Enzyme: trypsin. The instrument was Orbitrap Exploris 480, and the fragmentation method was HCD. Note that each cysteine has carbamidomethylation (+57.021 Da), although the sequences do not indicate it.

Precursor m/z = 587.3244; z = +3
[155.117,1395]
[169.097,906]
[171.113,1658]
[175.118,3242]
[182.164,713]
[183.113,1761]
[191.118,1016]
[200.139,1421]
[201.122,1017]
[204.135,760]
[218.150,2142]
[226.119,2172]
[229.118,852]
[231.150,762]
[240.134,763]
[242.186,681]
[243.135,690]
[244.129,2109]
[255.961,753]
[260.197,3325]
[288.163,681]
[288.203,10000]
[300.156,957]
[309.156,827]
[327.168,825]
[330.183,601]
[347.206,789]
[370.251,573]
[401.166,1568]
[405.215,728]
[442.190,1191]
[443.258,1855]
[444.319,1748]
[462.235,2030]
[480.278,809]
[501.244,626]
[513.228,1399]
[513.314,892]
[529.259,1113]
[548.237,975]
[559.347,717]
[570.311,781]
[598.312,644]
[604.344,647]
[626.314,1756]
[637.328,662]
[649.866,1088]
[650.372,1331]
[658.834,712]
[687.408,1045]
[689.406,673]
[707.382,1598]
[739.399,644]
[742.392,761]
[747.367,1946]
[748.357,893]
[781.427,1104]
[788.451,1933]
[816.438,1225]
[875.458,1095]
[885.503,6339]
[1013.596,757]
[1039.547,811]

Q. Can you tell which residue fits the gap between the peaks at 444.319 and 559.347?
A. The gap equals 115.028 and corresponds to aspartate (D), which has a residue mass of 115.027.

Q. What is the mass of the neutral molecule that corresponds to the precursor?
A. 1758.951 Da, the result of (m/z minus 1.00728) times 3.

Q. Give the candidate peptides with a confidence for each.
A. KAFN[+0.9840]GLDKPTQDALLK - 0.98

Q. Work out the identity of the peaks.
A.
885.50: y8
260.20: y2
462.24: b4
747.37: b7
788.45: y7
443.26: y8++
183.11: b2-NH3
626.31: internal PTQDAL
444.32: y4
707.38: y13++
401.17: internal N[+0.9840]GLD
200.14: b2
513.23: internal PTQDA
650.37: y12++ M+1
816.44: y15++
442.19: internal PTQD
875.46: b8
649.87: y12++
687.41: y6
300.16: internal DAL
309.16: internal PTQ-H2O
327.17: internal PTQ
347.21: b3
1013.60: y9
559.35: y5
658.83: b12++
242.19: y2-H2O
501.24: b5-H2O
330.18: b3-NH3